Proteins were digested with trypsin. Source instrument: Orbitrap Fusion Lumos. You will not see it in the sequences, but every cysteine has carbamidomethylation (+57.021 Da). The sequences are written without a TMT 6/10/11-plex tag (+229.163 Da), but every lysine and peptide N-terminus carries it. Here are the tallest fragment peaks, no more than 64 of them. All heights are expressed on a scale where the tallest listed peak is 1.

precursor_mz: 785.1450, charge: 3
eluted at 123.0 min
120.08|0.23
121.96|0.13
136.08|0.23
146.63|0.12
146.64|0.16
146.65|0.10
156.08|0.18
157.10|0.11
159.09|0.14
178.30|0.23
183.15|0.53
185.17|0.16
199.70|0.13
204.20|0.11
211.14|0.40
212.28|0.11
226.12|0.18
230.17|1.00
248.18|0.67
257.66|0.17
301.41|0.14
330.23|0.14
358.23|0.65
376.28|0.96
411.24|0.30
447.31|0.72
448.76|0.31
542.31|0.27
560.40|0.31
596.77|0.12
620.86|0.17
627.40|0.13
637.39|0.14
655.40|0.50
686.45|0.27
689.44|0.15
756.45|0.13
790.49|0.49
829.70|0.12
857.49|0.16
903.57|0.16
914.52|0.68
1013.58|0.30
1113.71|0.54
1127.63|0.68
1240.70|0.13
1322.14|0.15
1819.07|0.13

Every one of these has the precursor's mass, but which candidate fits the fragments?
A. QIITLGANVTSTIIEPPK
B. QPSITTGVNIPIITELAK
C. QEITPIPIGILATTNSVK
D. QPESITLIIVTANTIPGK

Candidate B. The b and y ion matches total 2 for A, 16 for B, 2 for C and 2 for D.

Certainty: 0.99
Peak identities: 157.10 = GV internal, 183.15 = IP-28 internal, 211.14 = IP internal, 230.17 = intact tag, 330.23 = a1, 358.23 = b1, 376.28 = y1, 447.31 = y2, 542.31 = b3, 560.40 = y3, 627.40 = a4, 637.39 = b4-18, 655.40 = b4, 689.44 = y4, 756.45 = b5, 790.49 = y5, 857.49 = b6, 903.57 = y6, 914.52 = b7, 1013.58 = b8, 1113.71 = y8, 1127.63 = b9, 1240.70 = b10